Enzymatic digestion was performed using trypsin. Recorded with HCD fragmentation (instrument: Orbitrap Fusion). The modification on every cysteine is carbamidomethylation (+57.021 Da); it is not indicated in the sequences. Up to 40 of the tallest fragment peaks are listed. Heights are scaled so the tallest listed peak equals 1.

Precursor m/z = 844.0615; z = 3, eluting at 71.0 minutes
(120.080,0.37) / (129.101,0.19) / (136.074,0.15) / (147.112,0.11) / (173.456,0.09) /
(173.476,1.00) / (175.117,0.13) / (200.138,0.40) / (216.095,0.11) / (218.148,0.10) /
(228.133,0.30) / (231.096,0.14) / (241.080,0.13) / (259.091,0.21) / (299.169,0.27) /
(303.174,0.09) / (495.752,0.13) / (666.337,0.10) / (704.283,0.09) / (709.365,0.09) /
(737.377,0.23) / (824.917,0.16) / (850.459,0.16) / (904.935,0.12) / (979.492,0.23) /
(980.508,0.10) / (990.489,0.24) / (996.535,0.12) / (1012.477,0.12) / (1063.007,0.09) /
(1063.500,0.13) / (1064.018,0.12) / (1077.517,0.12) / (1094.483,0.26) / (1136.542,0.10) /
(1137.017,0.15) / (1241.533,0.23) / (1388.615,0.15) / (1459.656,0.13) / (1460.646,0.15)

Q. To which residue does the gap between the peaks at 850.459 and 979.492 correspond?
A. The interval measures 129.033 and matches glutamate (E), residue mass 129.043.

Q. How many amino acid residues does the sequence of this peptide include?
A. 22 amino acid residues.

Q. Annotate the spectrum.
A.
147.112  y1 +K
218.148  y2 +A
666.337  y6
737.377  y7 +A
850.459  y8 +I
979.492  y9 +E
824.917  y15²⁺
904.935  y16²⁺ +C
1012.477  y18²⁺ +NT
1063.007  y19²⁺ +T
1136.542  y20²⁺ +F
259.091  b2 +EE
129.101  y1-H2O
200.138  y2-H2O
241.080  b2-H2O
704.283  b6-H2O
231.096  a2
120.080  imm. F
136.074  imm. Y
1063.500  y19²⁺ M+1

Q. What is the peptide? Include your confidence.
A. EEFTNTCPSDKEIEIAYADVAK, very strong
Looks chimeric with: NIAFFSTNCVEGTAR [z=2] - y1 175.117, b2 228.133, b3 299.169, y10 1094.483, y12 1388.615, y13 1459.656